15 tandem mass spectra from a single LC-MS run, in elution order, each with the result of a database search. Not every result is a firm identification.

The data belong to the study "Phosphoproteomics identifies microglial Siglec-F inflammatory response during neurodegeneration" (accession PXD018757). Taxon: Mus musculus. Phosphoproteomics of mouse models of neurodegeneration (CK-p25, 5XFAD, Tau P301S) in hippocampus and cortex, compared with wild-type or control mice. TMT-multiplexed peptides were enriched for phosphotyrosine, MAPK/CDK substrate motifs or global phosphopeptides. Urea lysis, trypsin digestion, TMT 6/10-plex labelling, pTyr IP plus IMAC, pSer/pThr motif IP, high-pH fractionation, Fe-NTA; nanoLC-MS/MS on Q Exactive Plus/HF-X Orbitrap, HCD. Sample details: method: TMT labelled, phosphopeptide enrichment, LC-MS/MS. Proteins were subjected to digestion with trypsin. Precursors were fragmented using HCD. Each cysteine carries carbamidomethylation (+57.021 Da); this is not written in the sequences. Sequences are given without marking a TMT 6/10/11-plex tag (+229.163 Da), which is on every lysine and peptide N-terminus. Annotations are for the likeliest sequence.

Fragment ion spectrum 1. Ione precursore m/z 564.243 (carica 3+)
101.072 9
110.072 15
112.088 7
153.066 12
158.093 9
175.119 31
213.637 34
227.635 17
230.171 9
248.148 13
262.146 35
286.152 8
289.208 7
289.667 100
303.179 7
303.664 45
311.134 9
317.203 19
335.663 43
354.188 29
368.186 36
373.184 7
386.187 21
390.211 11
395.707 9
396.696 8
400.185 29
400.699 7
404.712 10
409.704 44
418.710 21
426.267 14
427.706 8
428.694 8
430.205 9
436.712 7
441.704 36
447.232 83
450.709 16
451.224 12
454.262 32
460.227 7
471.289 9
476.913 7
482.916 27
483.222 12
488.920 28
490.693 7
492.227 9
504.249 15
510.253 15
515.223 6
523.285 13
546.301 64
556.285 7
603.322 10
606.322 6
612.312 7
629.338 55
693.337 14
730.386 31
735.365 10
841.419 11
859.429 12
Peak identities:
ion	m/z
y1	175.119
y2	303.179
y3	390.211
y4	447.232
y5	546.301
y6	693.337
b1	317.203
b2	454.262
b2^2	227.635
b3^2	311.134
y1-NH3	158.093
y2-NH3	286.152
y3-NH3	373.184
y4-NH3	430.205
y6-CH4SO	629.338
y7-CH4SO	730.386
y8-CH4SO	859.429
b3-H3PO4	523.285
b3-H3PO4^2	262.146
b4-H3PO4^2	335.663
b5-H3PO4^2	400.185
b6-H3PO4^2	450.709
b6-H2O^2	490.693
a1	289.208
a2	426.267
imm Q	101.072
imm H	110.072
imm R-NH3	112.088
tag ion	230.171
Assignment: SHS[Phospho]M[Oxidation]ETM[Oxidation]VGSQR (99%)
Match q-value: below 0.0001
Organism: Mus musculus
Stretches of unproven order: M4-T6

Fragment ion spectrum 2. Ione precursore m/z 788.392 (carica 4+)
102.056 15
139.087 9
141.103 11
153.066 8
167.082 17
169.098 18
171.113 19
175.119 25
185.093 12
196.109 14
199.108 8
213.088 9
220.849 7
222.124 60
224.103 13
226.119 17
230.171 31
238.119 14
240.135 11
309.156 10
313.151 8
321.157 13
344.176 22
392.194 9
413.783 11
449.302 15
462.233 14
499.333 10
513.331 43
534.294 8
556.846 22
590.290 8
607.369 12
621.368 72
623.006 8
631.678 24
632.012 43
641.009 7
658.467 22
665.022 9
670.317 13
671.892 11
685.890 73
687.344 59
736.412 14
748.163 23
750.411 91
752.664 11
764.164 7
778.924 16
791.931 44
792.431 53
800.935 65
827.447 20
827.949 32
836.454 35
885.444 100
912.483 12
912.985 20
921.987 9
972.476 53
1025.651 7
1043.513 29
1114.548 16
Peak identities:
ion	m/z
y1	175.119
y4	462.233
y5	590.290
y6	687.344
y6^2	344.176
y8	885.444
y9	972.476
y10	1043.513
y11	1114.548
b2	658.467
b4^2	413.783
b5^2	449.302
b6	1025.651
b6^2	513.331
b7^2	556.846
b8^2	621.368
b9^2	685.890
b10^2	750.411
b11^2	800.935
b12^2	836.454
y6-NH3	670.317
b11-H2O^2	791.931
b12-H2O^2	827.447
internal PA-CO	141.103
internal SP-H2O	167.082
internal PA	169.098
internal PT-CO	171.113
internal SP	185.093
internal PT	199.108
internal PQ	226.119
internal PAA	240.135
internal PQS	313.151
imm E	102.056
tag ion	230.171
b11-H2O^2 iso1	792.431
b12-H2O^2 iso1	827.949
Assignment: AKPAAQSEEETATS[Phospho]PAASPTPQSAER (80%) / AKPAAQSEEETAT[Phospho]SPAASPTPQSAER (10%) / AKPAAQSEEET[Phospho]ATSPAASPTPQSAER (5%)
Localization is not certain.
Organism: Mus musculus

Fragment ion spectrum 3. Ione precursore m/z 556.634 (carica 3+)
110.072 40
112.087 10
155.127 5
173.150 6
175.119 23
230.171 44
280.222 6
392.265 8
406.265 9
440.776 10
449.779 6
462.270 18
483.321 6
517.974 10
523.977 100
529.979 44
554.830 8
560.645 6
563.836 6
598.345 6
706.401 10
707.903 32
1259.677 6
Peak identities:
ion	m/z
y1	175.119
y4	462.270
b3^2	406.265
b4-H3PO4^2	440.776
b6-H3PO4^2	554.830
b7-H3PO4^2	598.345
parent-H3PO4^3	523.977
imm H	110.072
imm R-NH3	112.087
tag ion	230.171
Assignment: KSHS[Phospho]LDSLSR (85%) / KS[Phospho]HSLDSLSR (10%)
Localization is not certain.
Organism: Mus musculus
Stretches of unproven order: K1-H3, S4-D6, S7-S9

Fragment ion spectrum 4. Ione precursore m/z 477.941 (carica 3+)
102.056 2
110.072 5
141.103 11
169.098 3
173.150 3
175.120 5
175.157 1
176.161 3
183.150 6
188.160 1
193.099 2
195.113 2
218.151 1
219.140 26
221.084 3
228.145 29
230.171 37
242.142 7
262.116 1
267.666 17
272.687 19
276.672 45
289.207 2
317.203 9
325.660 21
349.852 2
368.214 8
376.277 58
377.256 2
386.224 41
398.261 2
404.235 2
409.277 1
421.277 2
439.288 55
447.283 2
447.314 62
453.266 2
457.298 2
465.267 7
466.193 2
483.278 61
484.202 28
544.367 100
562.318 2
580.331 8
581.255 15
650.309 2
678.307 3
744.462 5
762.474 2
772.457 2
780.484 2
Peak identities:
ion	m/z
y1	376.277
y2	447.314
y3	544.367
y3^2	272.687
b1	317.203
b2	484.202
b3	581.255
b4	678.307
b2-H3PO4	386.224
b2-H2O	466.193
b3-H3PO4	483.278
b4-H3PO4	580.331
a1	289.207
a4	650.309
internal PA-CO	141.103
internal PA	169.098
internal PP	195.113
tag ion	230.171
Assignment: SS[Phospho]PPPLPAK (99%)
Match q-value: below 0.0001
Organism: Mus musculus
Stretches of unproven order: P5-L6

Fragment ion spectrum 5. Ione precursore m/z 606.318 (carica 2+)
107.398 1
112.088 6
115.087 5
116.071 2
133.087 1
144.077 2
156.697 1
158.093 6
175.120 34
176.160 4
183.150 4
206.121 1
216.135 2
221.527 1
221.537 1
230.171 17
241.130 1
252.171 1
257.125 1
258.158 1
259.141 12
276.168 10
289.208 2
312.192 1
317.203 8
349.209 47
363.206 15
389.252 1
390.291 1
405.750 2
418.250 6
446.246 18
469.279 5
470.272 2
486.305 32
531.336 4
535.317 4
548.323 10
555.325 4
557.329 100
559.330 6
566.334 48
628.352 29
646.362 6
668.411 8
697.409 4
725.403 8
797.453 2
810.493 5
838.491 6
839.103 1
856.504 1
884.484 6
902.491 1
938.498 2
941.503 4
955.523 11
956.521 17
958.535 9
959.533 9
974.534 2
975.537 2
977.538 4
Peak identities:
ion	m/z
y1	175.120
y2	276.168
y3	389.252
y4	486.305
b1	317.203
b2	446.246
b3	559.330
y1-NH3	158.093
y2-H2O	258.158
y2-NH3	259.141
y4-NH3	469.279
y5-H3PO4	555.325
y6-H3PO4	668.411
y7-H3PO4	797.453
b4-H3PO4	628.352
b5-H3PO4	725.403
b6-H3PO4	838.491
a1	289.208
a2	418.250
a3	531.336
parent-H3PO4^2	557.329
internal PIT	312.192
imm R-NH3	112.088
tag ion	230.171
Assignment: SELS[Phospho]PITR (99%)
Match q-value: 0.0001
Organism: Mus musculus
Stretches of unproven order: none

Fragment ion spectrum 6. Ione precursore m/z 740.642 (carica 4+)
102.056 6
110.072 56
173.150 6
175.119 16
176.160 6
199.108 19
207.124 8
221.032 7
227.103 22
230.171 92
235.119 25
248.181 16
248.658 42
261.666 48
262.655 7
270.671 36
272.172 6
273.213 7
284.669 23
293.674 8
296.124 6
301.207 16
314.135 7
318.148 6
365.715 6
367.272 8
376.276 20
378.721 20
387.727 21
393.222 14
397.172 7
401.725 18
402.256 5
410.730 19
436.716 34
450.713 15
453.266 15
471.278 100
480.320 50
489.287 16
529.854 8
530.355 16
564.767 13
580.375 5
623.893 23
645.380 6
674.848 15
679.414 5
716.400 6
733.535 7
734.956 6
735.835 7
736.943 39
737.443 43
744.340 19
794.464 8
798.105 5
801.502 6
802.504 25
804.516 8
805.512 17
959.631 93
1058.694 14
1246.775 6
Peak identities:
ion	m/z
y1	376.276
y2	733.535
y2^2	367.272
y4	959.631
y4^2	480.320
y5	1058.694
y5^2	529.854
y6^2	580.375
y7	1246.775
y7^2	623.893
y9^2	736.943
b1	301.207
b2	402.256
b6^2	450.713
b8^2	564.767
b12^2	744.340
y8-H2O^2	679.414
b3-H3PO4	471.278
b6-H3PO4^2	401.725
b12-NH3^2	735.835
a1	273.213
internal PE-CO	199.108
internal PH-CO	207.124
internal PE	227.103
internal PH	235.119
internal PES-H2O	296.124
internal PES	314.135
imm E	102.056
imm H	110.072
tag ion	230.171
y9^2 iso1	737.443
Assignment: ATS[Phospho]PPHLDGTSNPESTVPEKK (95%)
Organism: Mus musculus
Stretches of unproven order: S3-H6, L7-D8, G9-N12, P13-E14, P18-E19

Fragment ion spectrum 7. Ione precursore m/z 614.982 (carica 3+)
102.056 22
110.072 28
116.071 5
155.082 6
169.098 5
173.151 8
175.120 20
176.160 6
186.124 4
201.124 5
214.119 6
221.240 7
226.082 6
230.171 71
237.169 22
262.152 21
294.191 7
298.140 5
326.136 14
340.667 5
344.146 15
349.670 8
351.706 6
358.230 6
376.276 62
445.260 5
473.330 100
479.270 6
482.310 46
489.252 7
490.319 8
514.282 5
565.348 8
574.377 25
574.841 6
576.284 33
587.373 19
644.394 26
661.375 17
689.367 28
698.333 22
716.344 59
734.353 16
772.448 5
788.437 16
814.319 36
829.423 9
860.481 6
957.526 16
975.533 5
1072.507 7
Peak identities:
ion	m/z
y1	376.276
y2	473.330
y2^2	237.169
y3	574.377
b2	358.230
b3	445.260
b6	814.319
y11-H2O^2	734.353
b4-H3PO4	514.282
b6-H3PO4	716.344
b7-H3PO4	829.423
b9-H3PO4	1072.507
imm E	102.056
tag ion	230.171
Assignment: AGSS[Phospho]SDLENVTPK (60%) / AGSSS[Phospho]DLENVTPK (35%)
Localization is not certain.
Organism: Mus musculus

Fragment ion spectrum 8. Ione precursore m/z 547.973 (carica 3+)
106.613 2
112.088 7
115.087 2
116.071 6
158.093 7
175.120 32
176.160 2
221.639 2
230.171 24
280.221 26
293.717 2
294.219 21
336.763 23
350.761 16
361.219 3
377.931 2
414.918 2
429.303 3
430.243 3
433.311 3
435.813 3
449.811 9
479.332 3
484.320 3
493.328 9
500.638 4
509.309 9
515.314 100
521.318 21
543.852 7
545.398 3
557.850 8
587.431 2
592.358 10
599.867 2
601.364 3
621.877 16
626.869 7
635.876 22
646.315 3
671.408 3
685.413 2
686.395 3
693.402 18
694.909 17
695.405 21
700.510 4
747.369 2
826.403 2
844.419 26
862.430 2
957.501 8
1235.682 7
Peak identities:
ion	m/z
y1	175.120
y3	361.219
b1	587.431
b1^2	294.219
b2	700.510
b2^2	350.761
b4^2	449.811
b5^2	493.328
b6^2	557.850
y1-NH3	158.093
y4-H3PO4	430.243
y6-H3PO4	646.315
y7-H3PO4	747.369
y8-H3PO4	844.419
y9-H3PO4	957.501
b5-H2O^2	484.320
b7-H3PO4^2	592.358
b8-H3PO4^2	635.876
b9-H3PO4^2	685.413
parent-H3PO4^3	515.314
imm R-NH3	112.088
tag ion	230.171
Assignment: KLPTSES[Phospho]SVR (95%)
Stretches of unproven order: P3-T4, S8-V9

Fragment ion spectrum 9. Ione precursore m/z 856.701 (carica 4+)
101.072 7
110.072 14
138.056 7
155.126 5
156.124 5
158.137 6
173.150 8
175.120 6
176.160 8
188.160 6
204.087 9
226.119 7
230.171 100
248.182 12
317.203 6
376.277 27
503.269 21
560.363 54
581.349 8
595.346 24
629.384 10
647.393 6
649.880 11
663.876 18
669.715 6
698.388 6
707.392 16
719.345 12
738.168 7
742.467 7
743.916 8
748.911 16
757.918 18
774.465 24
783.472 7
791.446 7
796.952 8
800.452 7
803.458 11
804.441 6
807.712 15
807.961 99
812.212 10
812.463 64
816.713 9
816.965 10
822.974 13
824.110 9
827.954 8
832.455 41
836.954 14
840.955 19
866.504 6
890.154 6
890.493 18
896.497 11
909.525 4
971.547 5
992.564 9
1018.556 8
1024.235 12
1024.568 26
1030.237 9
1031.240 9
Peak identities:
ion	m/z
y1	376.277
y3	560.363
b1	317.203
b3	503.269
b5	719.345
b7^2	595.346
b8^2	663.876
b9^2	707.392
b10^2	757.918
y4-H3PO4	629.384
y5-H3PO4	742.467
y7-H3PO4	992.564
y10-H3PO4^2	774.465
b9-H2O^2	698.388
b10-H2O^2	748.911
b12-H3PO4^2	840.955
imm H	110.072
tag ion	230.171
Assignment: SADSELKHSTPS[Phospho]PTKYSLS[Phospho]PSK (45%) / SADSELKHST[Phospho]PSPTKYSLS[Phospho]PSK (25%) / SADSELKHSTPS[Phospho]PTKYS[Phospho]LSPSK (10%) / SADSELKHST[Phospho]PSPTKYS[Phospho]LSPSK (5%)
Localization is not certain.
Organism: Mus musculus

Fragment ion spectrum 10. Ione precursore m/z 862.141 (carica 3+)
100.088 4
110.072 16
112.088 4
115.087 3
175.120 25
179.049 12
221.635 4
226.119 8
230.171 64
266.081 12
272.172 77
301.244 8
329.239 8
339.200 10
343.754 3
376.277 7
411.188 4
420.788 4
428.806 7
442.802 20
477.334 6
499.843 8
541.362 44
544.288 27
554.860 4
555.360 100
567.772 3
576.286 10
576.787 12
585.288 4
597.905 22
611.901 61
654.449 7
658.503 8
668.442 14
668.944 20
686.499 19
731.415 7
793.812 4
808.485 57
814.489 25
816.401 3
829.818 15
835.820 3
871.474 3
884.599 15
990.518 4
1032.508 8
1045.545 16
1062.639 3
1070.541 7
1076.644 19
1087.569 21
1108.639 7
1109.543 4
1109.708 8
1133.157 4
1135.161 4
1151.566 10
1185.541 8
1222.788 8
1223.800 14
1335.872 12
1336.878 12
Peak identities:
ion	m/z
y1	175.120
y2	272.172
b1	329.239
b2	686.499
b2^2	343.754
b4	884.599
b4^2	442.802
b6	1109.708
b6^2	555.360
b7	1222.788
b7^2	611.901
b8	1335.872
b8^2	668.442
y5-H3PO4	585.288
y10-H3PO4	1151.566
y10-CH4SO	1185.541
y10-H3PO4^2	576.286
a1	301.244
a2	658.503
internal PQ	226.119
internal PPTD	411.188
imm R-NH3	112.088
tag ion	230.171
y10-H3PO4^2 iso1	576.787
b8^2 iso1	668.944
b8 iso1	1336.878
Assignment: VKPTPQLLPPTDRPM[Oxidation]S[Phospho]PR (98%)
Organism: Mus musculus
Stretches of unproven order: P3-T4, P5-Q6, P9-S16

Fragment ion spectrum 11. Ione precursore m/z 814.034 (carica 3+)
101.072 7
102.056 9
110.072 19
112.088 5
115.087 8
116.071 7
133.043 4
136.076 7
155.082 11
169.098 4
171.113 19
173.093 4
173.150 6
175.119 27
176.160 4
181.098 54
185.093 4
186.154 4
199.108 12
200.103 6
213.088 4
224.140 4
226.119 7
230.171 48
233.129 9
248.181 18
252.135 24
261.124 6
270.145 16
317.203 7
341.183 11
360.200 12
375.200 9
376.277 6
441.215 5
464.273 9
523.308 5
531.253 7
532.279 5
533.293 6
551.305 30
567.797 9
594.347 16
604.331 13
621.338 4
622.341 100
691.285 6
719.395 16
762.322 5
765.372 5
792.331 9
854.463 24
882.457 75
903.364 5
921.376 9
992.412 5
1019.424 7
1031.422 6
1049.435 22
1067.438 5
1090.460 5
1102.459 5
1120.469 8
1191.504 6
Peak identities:
ion	m/z
y1	175.119
y3	375.200
b1	317.203
b2	464.273
b3	551.305
b4	622.341
b5	719.395
b6	882.457
y5-H3PO4	531.253
y6-H3PO4	691.285
y7-H3PO4	792.331
y8-H3PO4	921.376
y9-H3PO4	992.412
y10-H3PO4	1049.435
y11-H3PO4	1120.469
y12-H3PO4	1191.504
b3-H2O	533.293
b4-H2O	604.331
a3	523.308
a4	594.347
a6	854.463
internal TA-H2O	155.082
internal AP	169.098
internal PT-CO	171.113
internal TA	173.093
internal PT-H2O	181.098
internal PT	199.108
internal AAG	200.103
internal PY-CO	233.129
internal PTA-H2O	252.135
internal PY	261.124
internal PTA	270.145
internal PTAA	341.183
imm E	102.056
imm R-NH3	112.088
imm C(cam)	133.043
imm Y	136.076
tag ion	230.171
Assignment: SFSAPYPTAAAGAETCSS[Phospho]AER (55%) / SFSAPYPTAAAGAETCS[Phospho]SAER (40%)
Localization is not certain.
Organism: Mus musculus

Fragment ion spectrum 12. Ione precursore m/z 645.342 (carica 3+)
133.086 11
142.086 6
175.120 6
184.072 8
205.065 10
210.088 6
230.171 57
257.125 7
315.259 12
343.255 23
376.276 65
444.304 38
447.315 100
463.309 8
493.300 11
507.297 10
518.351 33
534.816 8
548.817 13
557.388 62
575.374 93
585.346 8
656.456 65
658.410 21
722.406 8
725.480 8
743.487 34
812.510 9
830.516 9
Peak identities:
ion	m/z
y1	376.276
y2	447.315
y3	518.351
y4	575.374
y5	722.406
b1	343.255
b2	444.304
b3	557.388
b4	656.456
b5	743.487
b6	830.516
y5-CH4SO	658.410
b5-H2O	725.480
b6-H2O	812.510
a1	315.259
internal M[Oxidation]G	205.065
tag ion	230.171
Assignment: ITLVSSGS[Phospho]GTM[Oxidation]GAAK (75%) / ITLVSSGSGT[Phospho]M[Oxidation]GAAK (10%) / ITLVSS[Phospho]GSGTM[Oxidation]GAAK (10%)
Localization is not certain.
Organism: Mus musculus

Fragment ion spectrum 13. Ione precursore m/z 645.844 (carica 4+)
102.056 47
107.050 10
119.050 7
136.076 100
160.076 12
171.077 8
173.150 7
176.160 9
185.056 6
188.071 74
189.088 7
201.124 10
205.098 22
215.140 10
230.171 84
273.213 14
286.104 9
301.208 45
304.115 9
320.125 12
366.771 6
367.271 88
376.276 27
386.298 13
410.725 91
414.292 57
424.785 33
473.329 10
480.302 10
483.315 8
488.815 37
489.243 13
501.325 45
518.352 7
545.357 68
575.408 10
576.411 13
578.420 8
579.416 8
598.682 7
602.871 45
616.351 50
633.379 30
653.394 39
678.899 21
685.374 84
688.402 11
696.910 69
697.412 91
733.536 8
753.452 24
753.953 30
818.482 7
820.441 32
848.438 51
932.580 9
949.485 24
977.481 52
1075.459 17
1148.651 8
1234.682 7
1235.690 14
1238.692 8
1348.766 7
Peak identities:
ion	m/z
y1	376.276
y2	733.536
y2^2	367.271
y3^2	424.785
y4^2	488.815
y5^2	545.357
y6^2	602.871
y7^2	653.394
y8^2	696.910
y9^2	753.452
b1	301.208
b2	414.292
b3	501.325
b4	616.351
b7	1075.459
y4-NH3^2	480.302
y8-NH3^2	688.402
b3-H2O	483.315
b5-H3PO4	685.374
b6-H3PO4	848.438
b7-H3PO4	977.481
a1	273.213
a2	386.298
a3	473.329
internal ST-H2O	171.077
internal ST	189.088
internal LS	201.124
internal STD-H2O	286.104
internal STD	304.115
imm E	102.056
imm Y	136.076
tag ion	230.171
y8^2 iso1	697.412
y9^2 iso1	753.953
Assignment: ALSDS[Phospho]YELSTDLQDKK (99%)
Organism: Mus musculus
Stretches of unproven order: S5-E7

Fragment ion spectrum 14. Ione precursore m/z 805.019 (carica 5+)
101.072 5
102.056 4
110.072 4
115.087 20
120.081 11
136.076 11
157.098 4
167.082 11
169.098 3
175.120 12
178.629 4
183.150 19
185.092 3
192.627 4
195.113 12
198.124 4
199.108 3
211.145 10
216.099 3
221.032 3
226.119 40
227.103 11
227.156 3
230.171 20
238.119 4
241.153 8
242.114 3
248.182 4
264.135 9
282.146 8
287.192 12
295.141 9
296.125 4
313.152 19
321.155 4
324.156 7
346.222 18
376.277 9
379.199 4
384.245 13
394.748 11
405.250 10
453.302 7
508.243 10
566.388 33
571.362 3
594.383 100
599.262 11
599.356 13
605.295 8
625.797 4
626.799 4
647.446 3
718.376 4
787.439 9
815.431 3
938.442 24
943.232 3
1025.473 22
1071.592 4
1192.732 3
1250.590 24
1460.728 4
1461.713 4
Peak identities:
ion	m/z
y1	175.120
y4	599.262
y7	938.442
y8	1025.473
y10	1250.590
y10^2	625.797
y12	1460.728
b1	287.192
b2	384.245
b4	594.383
b10	1192.732
y2-NH3	321.155
a3	453.302
a4	566.388
internal SPP-H2O	264.135
internal SPP	282.146
internal PQS-H2O	295.141
internal PQS	313.152
internal PEP	324.156
internal SPPP	379.199
internal PPLP	405.250
internal PPLPPP	599.356
imm Q	101.072
imm E	102.056
imm Y	136.076
tag ion	230.171
Assignment: GPPLPPPPPLPQSLTASPPPS[Phospho]PEPLPQSPLETCYR (40%) / GPPLPPPPPLPQSLTAS[Phospho]PPPSPEPLPQSPLETCYR (35%) / GPPLPPPPPLPQS[Phospho]LTASPPPSPEPLPQSPLETCYR (10%) / GPPLPPPPPLPQSLT[Phospho]ASPPPSPEPLPQSPLETCYR (5%)
Localization is not certain.
Organism: Mus musculus

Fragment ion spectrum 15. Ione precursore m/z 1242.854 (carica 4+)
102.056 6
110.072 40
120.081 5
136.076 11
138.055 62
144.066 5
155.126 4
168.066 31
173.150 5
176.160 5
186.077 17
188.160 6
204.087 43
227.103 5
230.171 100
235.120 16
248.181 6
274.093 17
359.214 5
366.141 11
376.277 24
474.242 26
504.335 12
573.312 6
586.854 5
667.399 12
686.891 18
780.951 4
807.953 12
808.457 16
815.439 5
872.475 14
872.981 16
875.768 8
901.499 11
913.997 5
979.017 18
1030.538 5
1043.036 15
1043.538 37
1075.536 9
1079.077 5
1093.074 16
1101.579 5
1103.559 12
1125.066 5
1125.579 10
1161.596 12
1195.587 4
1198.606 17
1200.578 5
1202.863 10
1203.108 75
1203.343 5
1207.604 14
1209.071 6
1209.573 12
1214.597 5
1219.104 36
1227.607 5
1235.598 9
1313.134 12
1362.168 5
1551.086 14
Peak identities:
ion	m/z
y1	376.277
y2	504.335
y3	667.399
y5	901.499
y6	1030.538
y7	1101.579
b1	359.214
b2	474.242
b3	573.312
b5	815.439
b6^2	586.854
b8^2	686.891
b10^2	807.953
b11^2	872.475
imm E	102.056
imm H	110.072
imm F	120.081
imm Y	136.076
tag ion	230.171
b10^2 iso1	808.457
b11^2 iso1	872.981
Assignment: EDVIEKAELEEM[Oxidation]EEVHPS[Phospho]DEEEEETKAESFYQK (65%) / EDVIEKAELEEM[Oxidation]EEVHPSDEEEEET[Phospho]KAESFYQK (25%)
Localization is not certain.
Organism: Mus musculus